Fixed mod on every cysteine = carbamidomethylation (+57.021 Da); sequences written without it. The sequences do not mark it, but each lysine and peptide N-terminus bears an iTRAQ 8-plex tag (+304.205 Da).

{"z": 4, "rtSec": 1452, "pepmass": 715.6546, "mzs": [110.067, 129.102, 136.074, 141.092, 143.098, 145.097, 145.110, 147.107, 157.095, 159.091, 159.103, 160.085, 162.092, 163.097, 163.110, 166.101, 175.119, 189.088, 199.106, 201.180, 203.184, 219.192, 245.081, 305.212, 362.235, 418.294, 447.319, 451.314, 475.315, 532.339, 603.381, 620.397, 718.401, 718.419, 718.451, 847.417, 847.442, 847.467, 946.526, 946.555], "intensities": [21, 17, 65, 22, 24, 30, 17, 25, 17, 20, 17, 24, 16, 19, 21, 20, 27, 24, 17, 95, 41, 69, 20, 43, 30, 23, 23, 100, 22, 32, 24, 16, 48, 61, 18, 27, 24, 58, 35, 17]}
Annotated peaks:
y_1 +K: 451.314
b_1 +G: 362.235
b_2 +L: 475.315
b_3 +G: 532.339
b_4 +A: 603.381
b_5 +D: 718.401
b_6 +E: 847.442
b_7 +V: 946.526
a_2: 447.319
imm(Y): 136.074
whole tag: 305.212
Ranked matches:
1. GLGADEVLDYKTPEGAALK [highly likely]
Error: -9.2 ppm; Bond coverage: 8 of 18; Measured neutral mass: 2858.589 Da; Order not fixed by the main ion series: L8-L18

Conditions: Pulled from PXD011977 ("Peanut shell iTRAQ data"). The sample originates from Arachis hypogaea. Conditions of this sample: run type: fraction series; material: shell; extract: high-pH reversed-phase peptide fraction; itraq channels: mixed treatment conditions. Enzymatic digestion was performed using trypsin. The data come from TripleTOF 5600.